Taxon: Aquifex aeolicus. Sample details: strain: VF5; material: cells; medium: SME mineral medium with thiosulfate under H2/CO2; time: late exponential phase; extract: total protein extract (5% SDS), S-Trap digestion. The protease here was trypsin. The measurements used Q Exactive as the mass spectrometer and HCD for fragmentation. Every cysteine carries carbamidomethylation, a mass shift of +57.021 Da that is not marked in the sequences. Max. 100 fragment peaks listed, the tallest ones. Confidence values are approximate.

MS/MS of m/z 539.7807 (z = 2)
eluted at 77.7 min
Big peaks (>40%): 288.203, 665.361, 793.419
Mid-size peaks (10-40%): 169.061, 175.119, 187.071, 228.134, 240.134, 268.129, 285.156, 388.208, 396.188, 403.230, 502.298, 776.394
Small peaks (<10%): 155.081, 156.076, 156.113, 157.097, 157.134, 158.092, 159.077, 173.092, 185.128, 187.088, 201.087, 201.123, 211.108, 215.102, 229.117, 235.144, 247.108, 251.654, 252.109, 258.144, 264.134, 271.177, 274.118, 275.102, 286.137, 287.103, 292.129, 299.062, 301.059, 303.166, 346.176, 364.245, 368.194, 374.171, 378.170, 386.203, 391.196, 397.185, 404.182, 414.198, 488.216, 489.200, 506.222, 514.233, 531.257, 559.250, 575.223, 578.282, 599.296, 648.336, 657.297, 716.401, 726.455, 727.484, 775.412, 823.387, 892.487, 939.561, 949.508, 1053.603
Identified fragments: internal GV (157.10); y1-NH3 (158.09); a2 (159.08); b2-H2O (169.06); y1 (175.12); b2 (187.07); internal DL-CO (201.12); internal VD (215.10); internal VQ (228.13); internal DL (229.12); y4++ (251.65); a3 (258.14); internal QY-CO (264.13); b3-H2O (268.13); y2-NH3 (271.18); internal GVQ (285.16); b3 (286.14); y2 (288.20); internal QY (292.13); y3-NH3 (386.20); y6-H2O++ (388.21); internal VQY (391.20); b4-H2O (396.19); y3 (403.23); b4 (414.20); y4 (502.30); internal QYVD (506.22); b5-H2O (559.25); y5-NH3 (648.34); y5 (665.36); y6-H2O (775.41); y6-NH3 (776.39); y6 (793.42); y7 (892.49); y8 (949.51)
Assignment: EGVQYVDLR
P(correct): 99%
Formula: C47H75N13O16 | Intensity explained: 84% | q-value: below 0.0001 | Protein's organism: Aquifex aeolicus | Precursor neutral mass: 1077.547 Da | Order not fixed by the main ion series: none